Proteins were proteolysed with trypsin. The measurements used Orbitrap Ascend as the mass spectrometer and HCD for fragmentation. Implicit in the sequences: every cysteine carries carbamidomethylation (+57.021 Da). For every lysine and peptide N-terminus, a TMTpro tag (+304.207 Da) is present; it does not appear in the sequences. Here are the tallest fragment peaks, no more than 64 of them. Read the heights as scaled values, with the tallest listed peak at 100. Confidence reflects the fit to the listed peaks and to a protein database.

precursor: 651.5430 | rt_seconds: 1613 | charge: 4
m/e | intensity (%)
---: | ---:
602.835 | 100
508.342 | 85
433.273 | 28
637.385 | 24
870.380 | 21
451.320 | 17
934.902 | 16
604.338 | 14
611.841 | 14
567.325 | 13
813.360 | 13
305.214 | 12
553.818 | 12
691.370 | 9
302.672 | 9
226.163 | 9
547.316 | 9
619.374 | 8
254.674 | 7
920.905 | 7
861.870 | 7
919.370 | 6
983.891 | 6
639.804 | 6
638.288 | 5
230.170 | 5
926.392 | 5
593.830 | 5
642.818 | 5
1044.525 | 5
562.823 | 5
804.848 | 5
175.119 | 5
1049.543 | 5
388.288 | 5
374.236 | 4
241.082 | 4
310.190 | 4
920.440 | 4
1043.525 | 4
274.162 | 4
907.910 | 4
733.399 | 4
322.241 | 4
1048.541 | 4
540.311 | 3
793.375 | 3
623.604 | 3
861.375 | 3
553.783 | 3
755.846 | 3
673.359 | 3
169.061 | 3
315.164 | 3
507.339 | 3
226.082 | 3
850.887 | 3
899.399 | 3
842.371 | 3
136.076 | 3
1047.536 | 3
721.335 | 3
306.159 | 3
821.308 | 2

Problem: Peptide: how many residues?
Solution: 17 residues long.

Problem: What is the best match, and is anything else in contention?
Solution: QNGSNDSDRYS[+79.9663]DNEEGK
Certainty: 95%
Alternatives: -

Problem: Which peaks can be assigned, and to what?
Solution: 451.320 is y1 +K, 226.163 is y1 2+, 508.342 is y2 +G, 254.674 is y2 2+, 637.385 is y3 +E, 842.371 is y11 2+, 433.273 is b1 +Q, 547.316 is b2 +N, 604.338 is b3 +G, 691.370 is b4 +S, 920.440 is b6 +ND, 639.804 is b9 2+ +SDR, 721.335 is b10 2+ +Y, 919.370 is b13 2+ +S[+79.9663]DN, 983.891 is b14 2+ +E, 619.374 is y3-H2O, 310.190 is y3-H2O 2+, 793.375 is y11-H3PO4 2+, 850.887 is y12-H3PO4 2+, 907.910 is y13-H3PO4 2+, 673.359 is b4-H2O, 755.846 is b11-H3PO4 2+, 813.360 is b12-H3PO4 2+, 870.380 is b13-H3PO4 2+, 934.902 is b14-H3PO4 2+, 136.076 is Imm-Y, 305.214 is whole tag